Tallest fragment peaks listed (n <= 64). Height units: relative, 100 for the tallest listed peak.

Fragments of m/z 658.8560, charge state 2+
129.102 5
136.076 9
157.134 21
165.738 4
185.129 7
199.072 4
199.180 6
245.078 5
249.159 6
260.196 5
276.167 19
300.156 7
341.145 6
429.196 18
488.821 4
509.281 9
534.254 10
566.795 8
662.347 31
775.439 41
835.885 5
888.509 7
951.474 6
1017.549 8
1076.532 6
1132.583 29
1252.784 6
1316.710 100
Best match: ALDEIIKEETR (confidence 0.99)
Formula: C56H97N15O21
Matched intensity: 82%
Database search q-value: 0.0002
From protein: Guanylate cyclase (LOC113504622, A0A7E5WPZ2)
Position in protein: 361-371
Organism: Trichoplusia ni
Neutral mass: 1315.697 Da
Order not shown by the fragments: A1-L2, T10-R11
Labelled peaks:
157.13 a(2)
185.13 b(2)
245.08 int DE
276.17 y(2)
300.16 b(3)
429.20 b(4)
509.28 y(8)^2
534.25 y(4)
566.80 y(9)^2
662.35 y(5)
775.44 y(6)
888.51 y(7)
1017.55 y(8)
1132.58 y(9)
1316.71 precursor

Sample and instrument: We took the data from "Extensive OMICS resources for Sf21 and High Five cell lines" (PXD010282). Species listed for the study: Spodoptera frugiperda and Trichoplusia ni. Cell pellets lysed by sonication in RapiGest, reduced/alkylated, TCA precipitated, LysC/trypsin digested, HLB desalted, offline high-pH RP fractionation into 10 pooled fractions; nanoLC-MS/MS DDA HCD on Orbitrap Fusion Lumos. Experimental condition: strain: High Five; material: cells; extract: tryptic peptides, high pH reversed-phase prefractionated; method: MaxQuant Andromeda peak list, HCD FTMS. Peptides were generated by digestion with trypsin. Charge deconvolution was applied to those fragments whose charge was readable.